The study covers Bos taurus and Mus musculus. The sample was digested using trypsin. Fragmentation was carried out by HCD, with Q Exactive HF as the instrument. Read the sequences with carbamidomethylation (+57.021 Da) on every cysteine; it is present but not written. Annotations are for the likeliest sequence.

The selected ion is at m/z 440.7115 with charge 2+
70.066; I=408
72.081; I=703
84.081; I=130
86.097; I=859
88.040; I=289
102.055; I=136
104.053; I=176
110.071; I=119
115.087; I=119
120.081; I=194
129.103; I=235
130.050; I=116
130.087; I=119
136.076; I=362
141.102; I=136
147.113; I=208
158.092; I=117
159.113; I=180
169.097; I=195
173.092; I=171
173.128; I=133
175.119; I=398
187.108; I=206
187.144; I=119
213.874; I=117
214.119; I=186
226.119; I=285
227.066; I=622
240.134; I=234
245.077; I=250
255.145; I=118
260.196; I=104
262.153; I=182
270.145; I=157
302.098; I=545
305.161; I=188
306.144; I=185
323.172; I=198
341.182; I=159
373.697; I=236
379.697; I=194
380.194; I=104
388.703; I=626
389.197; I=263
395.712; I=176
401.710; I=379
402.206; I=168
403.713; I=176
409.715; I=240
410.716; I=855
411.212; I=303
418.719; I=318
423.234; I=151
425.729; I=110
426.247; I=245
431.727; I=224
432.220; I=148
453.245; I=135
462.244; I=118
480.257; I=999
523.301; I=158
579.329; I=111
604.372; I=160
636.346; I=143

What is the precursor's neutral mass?
Evaluating 2 × (m/z − 1.00728) gives 879.408 Da.

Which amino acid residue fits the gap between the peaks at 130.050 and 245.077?
Measured gap 115.027 versus residue mass 115.027: a match to aspartate (D).

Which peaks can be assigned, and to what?
y4 480.257
immonium V 72.081
b2-H2O 227.066
b3 302.098
y1 175.119
immonium D 88.040
b2 245.077
immonium F 120.081
y2-NH3 305.161
int GVG 214.119
int GTF 306.144
y3 423.234
y6 636.346
a1 102.055
y4-H2O 462.244
y1-NH3 158.092
b1 130.050
y5 579.329

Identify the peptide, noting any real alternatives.
[Acetyl]-SDGVGTFR
P(correct): 99%

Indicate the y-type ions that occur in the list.
y1, y3, y4, y5 and y6.

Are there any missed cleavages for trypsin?
Count: 0.

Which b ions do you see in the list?
b1, b2 and b3.

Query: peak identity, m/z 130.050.
m/z: 130.050 | Ion: b1 | Description: the first residue (S), charge 1+